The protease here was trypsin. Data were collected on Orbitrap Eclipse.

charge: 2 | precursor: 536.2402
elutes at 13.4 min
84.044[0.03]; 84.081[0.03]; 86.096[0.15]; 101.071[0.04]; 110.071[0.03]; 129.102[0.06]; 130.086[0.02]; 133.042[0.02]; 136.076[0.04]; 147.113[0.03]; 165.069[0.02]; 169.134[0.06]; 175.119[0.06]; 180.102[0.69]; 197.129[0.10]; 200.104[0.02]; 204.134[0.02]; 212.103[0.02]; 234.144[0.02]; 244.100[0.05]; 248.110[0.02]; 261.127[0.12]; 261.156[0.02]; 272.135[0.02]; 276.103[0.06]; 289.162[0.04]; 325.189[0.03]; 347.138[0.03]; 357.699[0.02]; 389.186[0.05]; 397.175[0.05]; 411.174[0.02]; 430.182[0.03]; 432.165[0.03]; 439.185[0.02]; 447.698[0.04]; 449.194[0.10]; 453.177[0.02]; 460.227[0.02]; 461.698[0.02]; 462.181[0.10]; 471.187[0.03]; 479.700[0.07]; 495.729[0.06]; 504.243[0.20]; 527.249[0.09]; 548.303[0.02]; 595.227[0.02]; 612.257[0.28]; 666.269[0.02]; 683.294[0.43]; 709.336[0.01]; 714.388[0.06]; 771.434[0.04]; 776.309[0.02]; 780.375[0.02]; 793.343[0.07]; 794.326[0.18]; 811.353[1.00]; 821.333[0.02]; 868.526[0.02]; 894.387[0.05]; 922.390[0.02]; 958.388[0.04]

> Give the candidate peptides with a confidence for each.
LM(ox)QAYC(cam)NR
How sure: very strong, 99%
Alternatives: nothing close

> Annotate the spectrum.
175.119 = y(1) +R | 289.162 = y(2) +N | 449.194 = y(3) +C(cam) | 612.257 = y(4) +Y | 683.294 = y(5) +A | 811.353 = y(6) +Q | 958.388 = y(7) +M(ox) | 479.700 = y(7)²⁺ | 261.127 = b(2) +LM(ox) | 389.186 = b(3) +Q | 460.227 = b(4) +A | 272.135 = y(2)-NH3 | 432.165 = y(3)-NH3 | 595.227 = y(4)-NH3 | 666.269 = y(5)-NH3 | 794.326 = y(6)-NH3 | 894.387 = y(7)-CH4SO | 447.698 = y(7)-CH4SO²⁺ | 471.187 = y(7)-NH3²⁺ | 197.129 = b(2)-CH4SO | 325.189 = b(3)-CH4SO | 504.243 = prec-CH4SO²⁺ | 200.104 = int QA | 276.103 = int M(ox)Q | 347.138 = int M(ox)QA | 84.044 = imm Q-NH3 | 86.096 = imm L/I | 101.071 = imm Q | 133.042 = imm C(cam) | 136.076 = imm Y

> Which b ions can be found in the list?
b2, b3 and b4.

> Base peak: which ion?
m/z 811.353 is assigned as y(6), that is, the last 6 residues (QAYCNR), charge 1+.

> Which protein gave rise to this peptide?
Small ubiquitin family modifier, putative (TGME49_266460, A0A125YUS8), residues 40 to 47.

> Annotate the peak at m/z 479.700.
mz=479.700; ion=y(7)²⁺; description=the last 7 residues (MQAYCNR), charge 2+